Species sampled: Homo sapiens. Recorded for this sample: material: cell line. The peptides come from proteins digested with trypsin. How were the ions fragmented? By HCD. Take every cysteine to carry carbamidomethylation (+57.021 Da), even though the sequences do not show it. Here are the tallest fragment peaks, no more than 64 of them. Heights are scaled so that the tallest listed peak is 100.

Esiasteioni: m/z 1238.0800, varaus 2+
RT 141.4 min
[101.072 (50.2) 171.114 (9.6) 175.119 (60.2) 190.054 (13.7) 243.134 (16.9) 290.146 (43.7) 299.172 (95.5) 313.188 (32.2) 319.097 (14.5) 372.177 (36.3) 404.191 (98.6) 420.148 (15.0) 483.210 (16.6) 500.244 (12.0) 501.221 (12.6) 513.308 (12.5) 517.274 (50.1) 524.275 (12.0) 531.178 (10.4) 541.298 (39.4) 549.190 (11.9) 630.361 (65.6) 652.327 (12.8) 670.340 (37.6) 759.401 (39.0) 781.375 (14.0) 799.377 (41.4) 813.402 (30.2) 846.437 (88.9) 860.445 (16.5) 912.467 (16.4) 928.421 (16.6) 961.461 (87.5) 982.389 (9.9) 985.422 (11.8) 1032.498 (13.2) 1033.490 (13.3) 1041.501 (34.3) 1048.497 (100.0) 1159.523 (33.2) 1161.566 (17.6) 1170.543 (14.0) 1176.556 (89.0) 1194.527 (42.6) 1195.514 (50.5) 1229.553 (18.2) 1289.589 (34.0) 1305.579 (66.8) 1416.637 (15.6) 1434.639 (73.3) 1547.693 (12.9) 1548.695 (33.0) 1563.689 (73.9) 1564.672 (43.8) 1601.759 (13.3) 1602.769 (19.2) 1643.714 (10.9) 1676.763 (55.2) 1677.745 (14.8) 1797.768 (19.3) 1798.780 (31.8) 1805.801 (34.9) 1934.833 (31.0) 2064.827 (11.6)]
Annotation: imm(Q) 101.072, b2 171.114, y1 175.119, internal LE 243.134, y2 290.146, b3 299.172, internal LEE 372.177, y3 404.191, y4-NH3 500.244, internal LEEE 501.221, a5 513.308, y4 517.274, b5-NH3 524.275, b5 541.298, y5 630.361, b6-H2O 652.327, b6 670.340, y6 759.401, b7-H2O 781.375, b7 799.377, y7 846.437, b8 912.467, y8 961.461, b9 1041.501, y9 1048.497, y10-NH3 1159.523, b10 1170.543, y10 1176.556, parent-NH3++ 1229.553, y11 1305.579, y12-H2O 1416.637, y12 1434.639, y13 1563.689, y14 1676.763, y15 1805.801, y16 1934.833
Assignment: LGQLEEELEEEQSN[+0.9840]SELLNDR, 0.99
Mods: deamidation on N14 | Chemical formula: C101H163N27O45 | Precursor mass error: +6.4 ppm | Matched intensity: 73% | Organism: Homo sapiens | Precursor neutral mass: 2474.145 Da